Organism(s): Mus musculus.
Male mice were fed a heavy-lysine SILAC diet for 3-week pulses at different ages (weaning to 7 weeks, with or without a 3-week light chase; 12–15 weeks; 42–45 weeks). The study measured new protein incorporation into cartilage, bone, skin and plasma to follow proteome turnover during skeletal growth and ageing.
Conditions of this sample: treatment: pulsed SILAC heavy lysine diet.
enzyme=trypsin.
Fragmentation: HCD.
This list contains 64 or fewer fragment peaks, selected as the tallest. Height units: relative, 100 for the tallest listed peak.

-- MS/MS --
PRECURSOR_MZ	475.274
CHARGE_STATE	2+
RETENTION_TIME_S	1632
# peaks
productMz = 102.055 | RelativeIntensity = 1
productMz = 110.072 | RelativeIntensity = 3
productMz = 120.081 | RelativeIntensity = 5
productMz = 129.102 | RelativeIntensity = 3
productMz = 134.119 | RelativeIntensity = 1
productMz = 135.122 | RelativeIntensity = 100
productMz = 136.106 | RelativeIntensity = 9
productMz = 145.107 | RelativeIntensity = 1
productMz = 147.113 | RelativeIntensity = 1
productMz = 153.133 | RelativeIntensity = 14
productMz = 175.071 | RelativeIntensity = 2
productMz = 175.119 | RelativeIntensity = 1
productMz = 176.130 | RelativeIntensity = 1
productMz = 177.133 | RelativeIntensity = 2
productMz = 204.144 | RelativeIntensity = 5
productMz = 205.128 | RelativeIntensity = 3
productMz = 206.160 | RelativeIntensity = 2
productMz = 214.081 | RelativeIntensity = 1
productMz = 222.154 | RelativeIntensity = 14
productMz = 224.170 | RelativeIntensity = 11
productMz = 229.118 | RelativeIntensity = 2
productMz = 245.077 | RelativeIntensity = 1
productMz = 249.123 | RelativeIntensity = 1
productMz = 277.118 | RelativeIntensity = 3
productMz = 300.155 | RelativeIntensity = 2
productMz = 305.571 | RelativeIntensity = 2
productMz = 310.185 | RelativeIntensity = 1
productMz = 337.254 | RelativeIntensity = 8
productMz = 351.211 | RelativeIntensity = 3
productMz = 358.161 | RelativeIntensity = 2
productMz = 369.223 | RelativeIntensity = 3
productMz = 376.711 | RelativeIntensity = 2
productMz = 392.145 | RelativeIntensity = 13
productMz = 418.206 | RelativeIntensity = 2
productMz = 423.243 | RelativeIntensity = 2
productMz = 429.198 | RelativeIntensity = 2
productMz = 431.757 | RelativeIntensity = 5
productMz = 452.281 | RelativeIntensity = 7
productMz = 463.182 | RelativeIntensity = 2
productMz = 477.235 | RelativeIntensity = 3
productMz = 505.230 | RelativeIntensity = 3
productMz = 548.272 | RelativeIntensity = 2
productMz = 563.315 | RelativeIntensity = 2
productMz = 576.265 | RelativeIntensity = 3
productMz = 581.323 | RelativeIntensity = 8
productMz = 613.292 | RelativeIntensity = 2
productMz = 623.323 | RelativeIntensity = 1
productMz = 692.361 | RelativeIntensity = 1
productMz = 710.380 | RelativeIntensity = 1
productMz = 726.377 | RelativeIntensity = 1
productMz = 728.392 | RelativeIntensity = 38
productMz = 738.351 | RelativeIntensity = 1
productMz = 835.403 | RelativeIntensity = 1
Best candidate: SK(+6)FEDLAK(+6) (confidence 99%)
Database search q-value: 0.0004
Protein match: High mobility group protein B2 (Hmgb2, P30681)
Protein positions: 58-65
Species: Mus musculus
Precursor neutral mass: 948.533 Da
Order not fixed by the main ion series: none
Ion assignments: imm(E) at 102.06, imm(F) at 120.08, y1-H2O at 135.12, y1-NH3 at 136.11, y1 at 153.13, b2-H2O at 204.14, b2-NH3 at 205.13, y2-H2O at 206.16, b2 at 222.15, y2 at 224.17, DL internal at 229.12, ED internal at 245.08, FE-CO internal at 249.12, FE internal at 277.12, DLA internal at 300.16, y3 at 337.25, b3-H2O at 351.21, EDL internal at 358.16, b3 at 369.22, FED internal at 392.15, y7-NH3(2+) at 423.24, EDLA internal at 429.20, y7(2+) at 431.76, y4 at 452.28, FEDL internal at 505.23, y5-H2O at 563.32, y5 at 581.32, b5 at 613.29, y6-H2O at 710.38, b6 at 726.38, y6 at 728.39